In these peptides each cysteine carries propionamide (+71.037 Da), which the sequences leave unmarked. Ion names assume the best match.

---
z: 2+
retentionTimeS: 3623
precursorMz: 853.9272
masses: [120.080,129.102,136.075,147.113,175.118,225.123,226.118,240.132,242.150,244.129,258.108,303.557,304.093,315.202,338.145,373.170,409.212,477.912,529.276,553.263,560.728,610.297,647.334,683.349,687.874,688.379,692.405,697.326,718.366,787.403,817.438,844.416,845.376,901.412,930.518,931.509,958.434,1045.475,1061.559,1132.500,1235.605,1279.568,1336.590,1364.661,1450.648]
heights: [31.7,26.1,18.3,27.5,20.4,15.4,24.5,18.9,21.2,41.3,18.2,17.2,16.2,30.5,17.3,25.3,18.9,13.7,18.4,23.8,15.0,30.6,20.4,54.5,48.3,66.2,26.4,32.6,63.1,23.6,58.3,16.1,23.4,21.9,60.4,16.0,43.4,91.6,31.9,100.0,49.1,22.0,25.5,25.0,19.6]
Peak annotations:
mz,ion
718.366,y7
930.518,y9
817.438,y8
1235.605,y11
244.129,b3
1061.559,y10
147.113,y1
129.102,y1-H2O
373.170,internal SGVE
1364.661,y12
226.118,b3-H2O
647.334,y6
Matches:
#1 VSGVECMIVANDATVK (confidence 99%)
PTMs: only the fixed ones
Formula: C71H123N19O25S2
Calculated mass: 1705.8379 Da
Precursor error: +1.1 ppm
Share of listed intensity explained: 32%
Backbone bonds with an ion: 9 of 15
Protein: Methylcrotonoyl-CoA carboxylase beta chain, mitochondrial (MCCC2, E1BPP6)
Organism: Bos taurus
Probably co-isolated: GSLGGGFSSGGFSGGSFSR (2+, m/z 854.39): y1 175.118, y7 697.326, y9 901.412, y10 958.434, y12 1132.500, y13 1279.568, y14 1336.590

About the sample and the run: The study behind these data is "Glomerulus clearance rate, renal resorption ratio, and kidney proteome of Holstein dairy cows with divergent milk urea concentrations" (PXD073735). The sample material stems from Bos taurus. Experimental condition: strain: German Holstein; material: kidney cortex and medulla; medium: total mixed ration, 15% crude protein. Proteins were subjected to digestion with trypsin. The data come from Q Exactive HF.